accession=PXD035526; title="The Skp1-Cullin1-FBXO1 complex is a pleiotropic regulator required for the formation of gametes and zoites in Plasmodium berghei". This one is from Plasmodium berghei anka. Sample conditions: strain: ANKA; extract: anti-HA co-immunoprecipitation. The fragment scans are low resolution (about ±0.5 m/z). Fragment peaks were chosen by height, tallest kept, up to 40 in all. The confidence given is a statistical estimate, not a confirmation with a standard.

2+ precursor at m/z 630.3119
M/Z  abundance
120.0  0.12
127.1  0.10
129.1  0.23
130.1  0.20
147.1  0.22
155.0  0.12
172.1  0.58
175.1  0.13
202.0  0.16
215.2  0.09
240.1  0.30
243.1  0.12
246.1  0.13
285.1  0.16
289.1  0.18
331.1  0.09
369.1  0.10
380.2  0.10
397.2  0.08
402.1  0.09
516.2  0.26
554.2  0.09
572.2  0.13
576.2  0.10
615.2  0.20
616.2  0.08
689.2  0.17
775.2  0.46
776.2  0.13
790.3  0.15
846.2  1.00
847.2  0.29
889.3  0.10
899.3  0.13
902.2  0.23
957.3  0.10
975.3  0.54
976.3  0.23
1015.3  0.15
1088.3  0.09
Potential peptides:
* GNLEAC(+57.02)VNINR [99%]
Mods: carbamidomethylation on C6
Molecular formula: C50H86N18O18S
Calculated mass: 1258.6088 Da
Precursor error: +0.3 ppm
Cleavages seen: 9 of 10
Precursor neutral mass: 1258.609 Da
Fragment matches: 155.0 [b2-NH3], 172.1 [b2], 175.1 [y1], 285.1 [b3], 289.1 [y2], 397.2 [b4-NH3], 402.1 [y3], 516.2 [y4], 615.2 [y5], 616.2 [y5 13C], 775.2 [y6], 776.2 [y6 13C], 846.2 [y7], 847.2 [y7 13C], 957.3 [y8-H2O], 975.3 [y8], 976.3 [y8 13C], 1088.3 [y9]